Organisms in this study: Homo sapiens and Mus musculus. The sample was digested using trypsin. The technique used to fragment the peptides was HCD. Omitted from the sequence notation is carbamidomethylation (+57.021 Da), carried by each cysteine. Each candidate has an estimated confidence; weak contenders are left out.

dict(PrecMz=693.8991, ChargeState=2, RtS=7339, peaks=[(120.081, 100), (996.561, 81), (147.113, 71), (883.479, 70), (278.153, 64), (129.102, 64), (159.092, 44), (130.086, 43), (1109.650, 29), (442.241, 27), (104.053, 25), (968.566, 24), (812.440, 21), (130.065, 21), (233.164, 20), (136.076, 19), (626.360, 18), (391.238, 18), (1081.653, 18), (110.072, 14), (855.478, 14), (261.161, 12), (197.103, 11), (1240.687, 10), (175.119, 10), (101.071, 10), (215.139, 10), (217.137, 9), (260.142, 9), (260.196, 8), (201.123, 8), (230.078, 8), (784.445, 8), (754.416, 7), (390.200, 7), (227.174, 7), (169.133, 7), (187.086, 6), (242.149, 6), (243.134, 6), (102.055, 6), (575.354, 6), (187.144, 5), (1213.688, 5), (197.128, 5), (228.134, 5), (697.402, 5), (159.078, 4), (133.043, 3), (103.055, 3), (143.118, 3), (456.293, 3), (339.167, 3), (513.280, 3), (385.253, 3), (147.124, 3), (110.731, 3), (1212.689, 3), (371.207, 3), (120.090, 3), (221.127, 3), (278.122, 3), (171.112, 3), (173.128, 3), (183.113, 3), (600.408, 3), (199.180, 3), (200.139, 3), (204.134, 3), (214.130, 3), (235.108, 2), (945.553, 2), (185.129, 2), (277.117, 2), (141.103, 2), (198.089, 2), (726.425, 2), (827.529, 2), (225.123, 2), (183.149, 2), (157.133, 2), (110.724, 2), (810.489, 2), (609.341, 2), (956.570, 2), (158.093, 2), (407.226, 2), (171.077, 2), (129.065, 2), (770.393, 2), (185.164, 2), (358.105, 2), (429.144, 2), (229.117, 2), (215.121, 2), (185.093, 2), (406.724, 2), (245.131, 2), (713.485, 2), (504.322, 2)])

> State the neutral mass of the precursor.
(m/z − 1.00728) × 2 = 1385.784 Da.

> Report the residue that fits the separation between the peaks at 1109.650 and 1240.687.
The spacing of 131.037 matches methionine (M), whose residue mass is 131.040.

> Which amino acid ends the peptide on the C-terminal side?
Lysine, symbol K.

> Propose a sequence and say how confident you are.
GRLDALWALIMK
Assignment confidence: confident

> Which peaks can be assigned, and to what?
104.053  immonium M
129.102  y1-H2O
130.086  y1-NH3
147.113  y1
157.133  AL-CO internal
159.092  immonium W
185.129  AL internal
197.103  b2-NH3
199.180  LI-CO internal
201.123  LD-CO internal
214.130  b2
217.137  IM-CO internal
227.174  LI internal
229.117  LD internal
245.131  IM internal
260.142  y2-H2O
278.153  y2
371.207  ALW internal
391.238  y3
406.724  b7++
442.241  b4
504.322  y4
513.280  b5
575.354  y5
609.341  b6-NH3
626.360  b6
784.445  a7
812.440  b7
855.478  a8
883.479  b8
945.553  y8
968.566  a9
996.561  b9
1081.653  a10
1109.650  b10
1212.689  a11
1240.687  b11

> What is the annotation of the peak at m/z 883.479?
The peak at m/z 883.479 is the ion b8, which here means the first 8 residues (GRLDALWA), charge 1+.